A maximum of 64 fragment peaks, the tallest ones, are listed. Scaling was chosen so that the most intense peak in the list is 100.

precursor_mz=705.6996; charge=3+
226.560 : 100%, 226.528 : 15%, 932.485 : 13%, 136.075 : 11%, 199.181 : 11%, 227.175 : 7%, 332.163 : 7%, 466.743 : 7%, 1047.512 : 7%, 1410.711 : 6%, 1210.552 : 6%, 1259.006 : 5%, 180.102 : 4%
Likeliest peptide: IIIM(+15.99)AFSIYDPNEYKGPK
Reliability: 90%
Mods: oxidation on M4
Molecular formula: C99H151N21O28S
Monoisotopic mass: 2114.0758 Da
Backbone bonds with an ion: 5 of 17
Taxon: Fervidobacterium gondwanense
Observed mass: 2114.077 Da
Stretches of unproven order: I3-F6, S7-I8, P11-K18
Ion assignments: 136.075 = imm. Y, 199.181 = a(2)+, 227.175 = b(2)+, 332.163 = IM(+15.99)A internal, 466.743 = y(8)++, 932.485 = y(8)+, 1047.512 = y(9)+, 1210.552 = y(10)+, 1410.711 = y(12)+

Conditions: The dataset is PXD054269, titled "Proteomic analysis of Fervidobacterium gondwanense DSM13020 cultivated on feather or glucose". Organism(s): Fervidobacterium gondwanense DSM 13020. Sample details: strain: DSM 13020; genome: CP126501. Protease: trypsin. Mass spectrometer used: Orbitrap Exploris 480.